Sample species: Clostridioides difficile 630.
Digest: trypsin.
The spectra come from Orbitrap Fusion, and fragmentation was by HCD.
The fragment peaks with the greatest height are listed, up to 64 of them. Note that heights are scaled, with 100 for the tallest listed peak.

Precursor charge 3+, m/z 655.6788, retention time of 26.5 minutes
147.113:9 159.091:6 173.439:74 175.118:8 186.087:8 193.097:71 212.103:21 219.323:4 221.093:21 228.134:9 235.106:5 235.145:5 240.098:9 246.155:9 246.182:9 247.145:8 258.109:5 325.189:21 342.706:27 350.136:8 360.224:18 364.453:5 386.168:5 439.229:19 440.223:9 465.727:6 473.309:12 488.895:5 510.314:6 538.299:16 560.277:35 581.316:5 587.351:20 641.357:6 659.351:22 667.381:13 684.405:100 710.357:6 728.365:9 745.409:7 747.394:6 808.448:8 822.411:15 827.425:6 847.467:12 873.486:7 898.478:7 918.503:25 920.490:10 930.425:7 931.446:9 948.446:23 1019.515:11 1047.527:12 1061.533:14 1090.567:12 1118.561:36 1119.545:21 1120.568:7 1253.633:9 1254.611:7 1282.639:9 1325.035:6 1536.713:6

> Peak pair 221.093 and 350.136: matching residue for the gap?
The spacing of 129.043 matches glutamate (E), whose residue mass is 129.043.

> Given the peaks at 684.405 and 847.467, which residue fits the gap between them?
Delta = 163.062; match: tyrosine (Y) (residue mass 163.063).

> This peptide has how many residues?
17 amino acid residues.

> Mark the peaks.
y1 +K at 147.113, y2 +V at 246.182, y3 +N at 360.224, y4 +L at 473.309, y5 +N at 587.351, y6 +P at 684.405, y6++ at 342.706, y7 +Y at 847.467, y8 +A at 918.503, y14++ at 808.448, b2 +GY at 221.093, b3 +E at 350.136, b8 at 948.446, b9 +V at 1047.527, b10 +A at 1118.561, y6-NH3 at 667.381, b8-H2O++ at 465.727, a2 at 193.097, a10 at 1090.567, internal PN at 212.103, internal NL at 228.134, internal AY at 235.106, internal EQ-H2O at 240.098, internal EQ at 258.109, internal PNL at 325.189, internal PNLN at 439.229, internal PNLNV at 538.299

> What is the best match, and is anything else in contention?
GYEQIRNSVAYPNLNVK - 0.99

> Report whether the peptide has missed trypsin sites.
1, namely after R6.

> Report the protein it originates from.
Transketolase, central and C-terminal (Sedoheptulose-7-phosphate:D-glyceraldehyde-3-phosphate glycolaldehydetransferase) (tkt', Q185J5), residues 83 to 99.

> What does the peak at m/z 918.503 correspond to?
The peak at m/z 918.503 comes from y8, that is, the last 8 residues (AYPNLNVK), charge 1+.

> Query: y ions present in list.
y1, y2, y3, y4, y5, y6, y7, y8 and y14.